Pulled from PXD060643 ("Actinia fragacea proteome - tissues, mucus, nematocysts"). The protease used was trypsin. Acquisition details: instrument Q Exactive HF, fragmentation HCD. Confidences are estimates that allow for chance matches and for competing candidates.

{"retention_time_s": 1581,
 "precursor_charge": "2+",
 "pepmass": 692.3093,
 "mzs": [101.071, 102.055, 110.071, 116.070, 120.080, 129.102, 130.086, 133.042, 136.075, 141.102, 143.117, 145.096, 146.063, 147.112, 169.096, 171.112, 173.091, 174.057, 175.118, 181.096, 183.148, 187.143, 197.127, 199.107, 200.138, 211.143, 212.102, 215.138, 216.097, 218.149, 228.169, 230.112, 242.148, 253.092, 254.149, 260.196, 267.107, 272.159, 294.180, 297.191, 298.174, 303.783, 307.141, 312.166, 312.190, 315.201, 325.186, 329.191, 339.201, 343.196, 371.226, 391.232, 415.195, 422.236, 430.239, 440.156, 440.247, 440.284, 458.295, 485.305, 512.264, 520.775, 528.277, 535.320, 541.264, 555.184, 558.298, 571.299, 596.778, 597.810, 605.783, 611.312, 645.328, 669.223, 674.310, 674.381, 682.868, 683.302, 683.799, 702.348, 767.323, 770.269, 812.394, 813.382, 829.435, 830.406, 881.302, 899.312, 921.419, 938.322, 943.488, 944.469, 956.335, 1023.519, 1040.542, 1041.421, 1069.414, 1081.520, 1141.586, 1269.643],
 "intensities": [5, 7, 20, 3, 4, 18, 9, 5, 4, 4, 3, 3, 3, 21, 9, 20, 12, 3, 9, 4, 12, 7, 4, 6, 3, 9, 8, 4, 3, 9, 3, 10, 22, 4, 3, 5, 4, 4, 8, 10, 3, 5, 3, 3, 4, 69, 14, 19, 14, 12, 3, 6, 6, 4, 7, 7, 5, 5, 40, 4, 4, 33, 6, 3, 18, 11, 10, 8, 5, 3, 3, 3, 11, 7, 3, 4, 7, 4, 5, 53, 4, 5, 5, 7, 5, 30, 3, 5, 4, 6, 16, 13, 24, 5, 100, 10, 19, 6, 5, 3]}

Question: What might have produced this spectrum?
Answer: [+42.0106]-MEHDNTEGLPAK
Match probability: 99%

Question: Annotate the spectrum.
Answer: 147.112 = y_1; 218.149 = y_2; 315.201 = y_3; 485.305 = y_5; 829.435 = y_8; 944.469 = y_9; 1081.520 = y_10; 541.264 = y_10^2; 605.783 = y_11^2; 174.057 = b_1; 440.156 = b_3; 555.184 = b_4; 669.223 = b_5; 770.269 = b_6; 899.312 = b_7; 956.335 = b_8; 1069.414 = b_9; 129.102 = y_1-18; 130.086 = y_1-17; 200.138 = y_2-18; 297.191 = y_3-18; 298.174 = y_3-17; 596.778 = y_11-18^2; 881.302 = b_7-18; 938.322 = b_8-18; 146.063 = a_1; 1041.421 = a_9; 683.302 = parent-18^2; 683.799 = parent-17^2; 339.201 = int. GLPA; 102.055 = imm. E; 110.071 = imm. H

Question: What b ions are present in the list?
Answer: b1, b3, b4, b5, b6, b7, b8 and b9.

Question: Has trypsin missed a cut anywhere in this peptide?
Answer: Zero missed sites.

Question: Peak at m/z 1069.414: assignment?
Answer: m/z 1069.414: b_9, the first 9 residues (MEHDNTEGL), charge 1+.